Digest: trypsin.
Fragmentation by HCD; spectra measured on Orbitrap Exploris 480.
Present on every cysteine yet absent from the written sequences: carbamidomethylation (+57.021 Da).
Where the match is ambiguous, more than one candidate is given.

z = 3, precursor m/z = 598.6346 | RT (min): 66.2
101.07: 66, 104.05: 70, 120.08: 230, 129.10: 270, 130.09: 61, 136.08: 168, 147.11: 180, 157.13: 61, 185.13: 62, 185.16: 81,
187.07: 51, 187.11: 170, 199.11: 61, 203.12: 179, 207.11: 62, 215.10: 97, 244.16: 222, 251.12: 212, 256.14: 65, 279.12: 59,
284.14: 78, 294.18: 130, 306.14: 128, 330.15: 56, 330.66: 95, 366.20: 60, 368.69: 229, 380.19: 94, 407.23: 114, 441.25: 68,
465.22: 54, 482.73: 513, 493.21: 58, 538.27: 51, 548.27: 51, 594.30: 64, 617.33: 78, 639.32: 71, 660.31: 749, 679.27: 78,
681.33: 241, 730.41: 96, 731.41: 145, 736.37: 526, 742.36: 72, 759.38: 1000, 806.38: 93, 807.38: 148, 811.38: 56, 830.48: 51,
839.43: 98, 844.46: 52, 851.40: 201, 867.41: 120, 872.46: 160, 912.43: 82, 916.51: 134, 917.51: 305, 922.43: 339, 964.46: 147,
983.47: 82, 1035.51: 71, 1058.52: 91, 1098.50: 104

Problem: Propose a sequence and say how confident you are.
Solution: QRPYDVIADPTMYPK (prob. 0.99)

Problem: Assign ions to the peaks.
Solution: y1 at 147.11, y2 at 244.16, y3 at 407.23, y4 at 538.27, y5 at 639.32, y6 at 736.37, y6(2+) at 368.69, y7 at 851.40, y8 at 922.43, y9 at 1035.51, b5 at 660.31, b5(2+) at 330.66, b6 at 759.38, b6(2+) at 380.19, b7 at 872.46, b9 at 1058.52, y1-H2O at 129.10, y1-NH3 at 130.09, b6-NH3 at 742.36, a1 at 101.07, int IA-CO at 157.13, int IA at 185.13, int AD at 187.07, int DV-CO at 187.11, int PT at 199.11, int DV at 215.10, int PTM at 330.15, int PTMY at 493.21, immonium M at 104.05, immonium Y at 136.08
Further peaks fit a co-eluting peptide: FMSVLAQDGVK/2 at m/z 597.81, with b2 at 279.12, b4 at 465.22, y6 at 617.33, y7 at 730.41, y9 at 916.51